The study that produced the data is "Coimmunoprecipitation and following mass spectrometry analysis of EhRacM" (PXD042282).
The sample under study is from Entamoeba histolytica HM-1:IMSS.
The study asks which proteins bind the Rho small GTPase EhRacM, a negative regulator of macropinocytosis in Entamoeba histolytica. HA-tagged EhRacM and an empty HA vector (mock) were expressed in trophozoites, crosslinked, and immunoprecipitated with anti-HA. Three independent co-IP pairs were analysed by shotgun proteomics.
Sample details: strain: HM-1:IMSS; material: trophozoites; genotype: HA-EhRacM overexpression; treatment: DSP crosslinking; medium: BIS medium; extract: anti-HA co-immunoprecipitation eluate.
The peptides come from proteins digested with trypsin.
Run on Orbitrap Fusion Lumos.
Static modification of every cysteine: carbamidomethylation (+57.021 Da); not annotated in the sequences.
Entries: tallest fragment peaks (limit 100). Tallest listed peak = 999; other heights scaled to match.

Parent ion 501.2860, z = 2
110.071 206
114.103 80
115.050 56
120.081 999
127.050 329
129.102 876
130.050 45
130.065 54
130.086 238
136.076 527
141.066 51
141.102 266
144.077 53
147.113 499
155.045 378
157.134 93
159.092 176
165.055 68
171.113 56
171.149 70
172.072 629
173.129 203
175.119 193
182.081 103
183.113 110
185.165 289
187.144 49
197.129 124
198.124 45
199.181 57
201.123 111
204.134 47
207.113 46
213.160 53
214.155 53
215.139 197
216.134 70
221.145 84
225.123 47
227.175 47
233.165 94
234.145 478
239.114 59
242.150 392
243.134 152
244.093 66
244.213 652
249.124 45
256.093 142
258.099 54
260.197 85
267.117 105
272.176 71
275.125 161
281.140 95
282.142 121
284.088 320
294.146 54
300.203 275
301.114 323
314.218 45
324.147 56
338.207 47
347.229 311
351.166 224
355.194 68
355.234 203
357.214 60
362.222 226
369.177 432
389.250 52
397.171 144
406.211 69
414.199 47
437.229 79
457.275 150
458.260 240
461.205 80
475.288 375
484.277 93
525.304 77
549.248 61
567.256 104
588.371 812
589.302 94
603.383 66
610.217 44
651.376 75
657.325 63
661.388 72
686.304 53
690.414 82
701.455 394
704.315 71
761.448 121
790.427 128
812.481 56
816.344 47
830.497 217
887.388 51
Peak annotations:
- 147.113: y1
- 234.145: y2
- 347.229: y3
- 475.288: y4
- 588.371: y5
- 701.455: y6
- 830.497: y7
- 172.072: b2
- 301.114: b3
- 414.199: b4
- 129.102: y1-H2O
- 130.086: y1-NH3
- 216.134: y2-H2O
- 457.275: y4-H2O
- 458.260: y4-NH3
- 812.481: y7-H2O
- 155.045: b2-NH3
- 284.088: b3-NH3
- 397.171: b4-NH3
- 144.077: a2
- 355.234: int(LIQ)
- 484.277: int(ELIQ)
Match: GNELIQISK
Probability correct: 99%
Mods: none
Calculated monoisotopic mass: 1000.5553 Da
Mass error: +2.1 ppm
Bonds covered: 7 of 8
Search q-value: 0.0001
Stretches of unproven order: G1-N2